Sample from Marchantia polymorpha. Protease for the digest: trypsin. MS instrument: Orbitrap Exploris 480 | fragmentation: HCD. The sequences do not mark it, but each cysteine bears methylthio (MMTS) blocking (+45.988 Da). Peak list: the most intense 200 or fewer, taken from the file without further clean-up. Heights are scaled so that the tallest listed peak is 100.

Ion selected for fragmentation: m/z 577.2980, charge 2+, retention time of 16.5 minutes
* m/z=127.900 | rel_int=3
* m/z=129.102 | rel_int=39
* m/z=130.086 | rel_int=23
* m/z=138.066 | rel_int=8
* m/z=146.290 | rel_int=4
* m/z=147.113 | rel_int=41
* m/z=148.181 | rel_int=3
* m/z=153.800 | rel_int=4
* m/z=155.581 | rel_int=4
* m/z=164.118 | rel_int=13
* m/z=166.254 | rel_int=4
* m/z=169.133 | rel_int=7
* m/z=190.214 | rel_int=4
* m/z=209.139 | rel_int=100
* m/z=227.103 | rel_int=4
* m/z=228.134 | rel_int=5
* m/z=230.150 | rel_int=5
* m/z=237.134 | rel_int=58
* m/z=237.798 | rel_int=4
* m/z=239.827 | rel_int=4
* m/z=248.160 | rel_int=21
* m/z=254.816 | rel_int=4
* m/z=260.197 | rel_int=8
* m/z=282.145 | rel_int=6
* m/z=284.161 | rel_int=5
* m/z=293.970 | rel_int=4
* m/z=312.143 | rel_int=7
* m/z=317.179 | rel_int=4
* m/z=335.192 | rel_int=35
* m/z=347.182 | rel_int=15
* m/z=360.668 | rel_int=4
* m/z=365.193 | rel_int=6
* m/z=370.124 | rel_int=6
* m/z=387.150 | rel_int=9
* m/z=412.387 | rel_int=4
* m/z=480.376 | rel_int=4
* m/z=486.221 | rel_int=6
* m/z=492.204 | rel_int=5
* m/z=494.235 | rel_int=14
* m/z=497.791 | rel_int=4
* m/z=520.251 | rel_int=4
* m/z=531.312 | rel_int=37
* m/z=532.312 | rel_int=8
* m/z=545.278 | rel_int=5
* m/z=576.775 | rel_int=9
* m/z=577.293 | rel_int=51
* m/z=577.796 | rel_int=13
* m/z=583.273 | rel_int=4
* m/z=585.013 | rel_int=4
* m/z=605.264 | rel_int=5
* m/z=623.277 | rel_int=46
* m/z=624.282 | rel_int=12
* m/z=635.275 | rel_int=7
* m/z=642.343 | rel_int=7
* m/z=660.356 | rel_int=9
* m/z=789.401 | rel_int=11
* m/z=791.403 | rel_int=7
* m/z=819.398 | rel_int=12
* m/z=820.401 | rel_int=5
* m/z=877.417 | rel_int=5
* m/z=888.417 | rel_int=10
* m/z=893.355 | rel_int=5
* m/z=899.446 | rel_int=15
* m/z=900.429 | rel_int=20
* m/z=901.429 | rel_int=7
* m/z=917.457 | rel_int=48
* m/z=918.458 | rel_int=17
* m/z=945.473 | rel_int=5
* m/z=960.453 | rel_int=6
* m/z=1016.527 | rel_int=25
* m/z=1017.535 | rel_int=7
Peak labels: y1+ at 147.113; y2+ at 248.160; y3+ at 335.192; y5+ at 531.312; y6+ at 660.356; y7+ at 789.401; y8+ at 917.457; y9+ at 1016.527; b2+ at 237.134; b3+ at 365.193; b4+ at 494.235; b5+ at 623.277; b5++ at 312.143; b6++ at 360.668; b7+ at 819.398; y1-H2O+ at 129.102; y1-NH3+ at 130.086; y2-H2O+ at 230.150; y3-H2O+ at 317.179; y6-H2O+ at 642.343; y8-H2O+ at 899.446; y8-NH3+ at 900.429; b3-H2O+ at 347.182; b5-H2O+ at 605.264; b8-H2O+ at 888.417; a2+ at 209.139; a7+ at 791.403; precursor++ at 577.293; internal EP at 227.103; internal VQ at 228.134; internal PVS at 284.161; internal QEE at 387.150; internal VQEE at 486.221; y5+ isotope at 532.312; precursor++ isotope at 577.796; b5+ isotope at 624.282; b7+ isotope at 820.401; y8-NH3+ isotope at 901.429; y8+ isotope at 918.458; y9+ isotope at 1017.535
Top hit: HVQEEPVSTK [90%]
Formula: C49H80N14O18 | Calculated monoisotopic mass: 1152.5775 Da | Precursor error: +3.4 ppm | Matched intensity: 83% | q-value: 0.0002 | Precursor neutral mass: 1152.581 Da | Cleavage: one end was not made by the enzyme